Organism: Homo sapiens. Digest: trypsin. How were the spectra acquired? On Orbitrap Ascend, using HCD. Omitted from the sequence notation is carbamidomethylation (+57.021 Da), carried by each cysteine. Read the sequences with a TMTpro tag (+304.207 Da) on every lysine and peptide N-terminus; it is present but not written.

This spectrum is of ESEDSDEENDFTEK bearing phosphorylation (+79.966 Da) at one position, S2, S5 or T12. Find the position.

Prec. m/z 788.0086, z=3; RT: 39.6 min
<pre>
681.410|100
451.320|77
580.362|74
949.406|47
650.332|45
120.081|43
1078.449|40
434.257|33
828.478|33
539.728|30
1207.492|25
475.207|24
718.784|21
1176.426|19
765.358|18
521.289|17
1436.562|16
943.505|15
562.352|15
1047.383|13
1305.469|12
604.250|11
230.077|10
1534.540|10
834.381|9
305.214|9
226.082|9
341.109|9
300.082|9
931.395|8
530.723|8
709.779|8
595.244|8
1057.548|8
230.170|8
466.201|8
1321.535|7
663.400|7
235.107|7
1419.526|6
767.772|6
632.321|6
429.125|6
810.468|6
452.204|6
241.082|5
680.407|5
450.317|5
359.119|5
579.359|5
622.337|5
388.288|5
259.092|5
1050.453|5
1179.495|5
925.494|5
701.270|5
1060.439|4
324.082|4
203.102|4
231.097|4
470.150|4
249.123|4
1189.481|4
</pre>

The modified residue is S5: ESEDS[Phospho]DEENDFTEK. Looking at b2 at 521.289, b3 at 650.332 and b4 at 765.358, the match is with S5, not with S2. When tested against y3 at 681.410, y4 at 828.478 and b7 at 1176.426, the placement at S5 holds and the placement at T12 does not.

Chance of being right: 99%
Interpreted peaks:
120.08  imm. F
203.10  int TE-CO
230.08  int ND
231.10  int TE
241.08  int EE-H2O
249.12  int FT
259.09  int EE
305.21  tag ion
341.11  int END-H2O
359.12  int END
434.26  b1
451.32  y1
521.29  b2
562.35  y2-H2O
580.36  y2
622.34  a3
632.32  b3-H2O
650.33  b3
663.40  y3-H2O
681.41  y3
765.36  b4
810.47  y4-H2O
828.48  y4
834.38  b5-H3PO4
925.49  y5-H2O
943.51  y5
949.41  b6-H3PO4
1047.38  b6
1057.55  y6
1078.45  b7-H3PO4
1176.43  b7
1207.49  b8-H3PO4
1305.47  b8
1321.54  b9-H3PO4
1436.56  b10-H3PO4
1534.54  b10